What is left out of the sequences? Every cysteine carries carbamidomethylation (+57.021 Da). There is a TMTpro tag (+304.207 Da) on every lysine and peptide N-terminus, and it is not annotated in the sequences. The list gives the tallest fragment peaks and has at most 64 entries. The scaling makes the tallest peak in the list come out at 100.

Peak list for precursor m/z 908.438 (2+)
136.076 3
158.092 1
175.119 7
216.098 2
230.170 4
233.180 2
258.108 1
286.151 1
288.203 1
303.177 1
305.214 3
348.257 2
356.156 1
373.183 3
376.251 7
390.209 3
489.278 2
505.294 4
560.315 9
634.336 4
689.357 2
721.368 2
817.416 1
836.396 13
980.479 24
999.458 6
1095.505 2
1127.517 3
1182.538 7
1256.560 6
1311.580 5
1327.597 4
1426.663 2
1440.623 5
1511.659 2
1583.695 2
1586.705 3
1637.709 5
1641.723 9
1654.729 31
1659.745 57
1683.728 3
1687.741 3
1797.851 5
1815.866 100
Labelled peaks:
1815.866 p
980.479 y8
836.396 b5
560.315 y5
175.119 y1
376.251 b1
1182.538 y10
1256.560 b8
999.458 b6
1311.580 y11
1440.623 y12
505.294 b2
634.336 b3
1327.597 b9
390.209 y3
1127.517 b7
305.214 tag ion
373.183 y3-NH3
136.076 imm. Y
1426.663 b10
348.257 a1
1095.505 y9
689.357 y6
721.368 b4
489.278 y4
817.416 y7
303.177 y2
286.151 y2-NH3
158.092 y1-NH3
Candidate: AEESDYQEAVSQR
Chance of being right: 0.99
Molecular formula: C69[13C]7H119N19[15N]2O30
Monoisotopic mass: 1814.8607 Da
Source protein: Src substrate cortactin isoform X1 (CTTN, A0A9F2WD71)
Residues: 449-461
Species: Python bivittatus
Neutral mass: 1814.861 Da
Order taken from the database: none

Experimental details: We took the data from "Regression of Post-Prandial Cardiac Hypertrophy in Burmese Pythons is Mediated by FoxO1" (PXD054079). Sampled organism(s): Python bivittatus. Sample conditions: material: heart ventricle tissue; mixed: pooled feeding timepoints (TMT multiplex). Peptides were generated by digestion with trypsin. Spectra were acquired on Q Exactive HF-X. Multiply charged fragments may be listed at their singly charged m/z, since the data were charge-deconvoluted.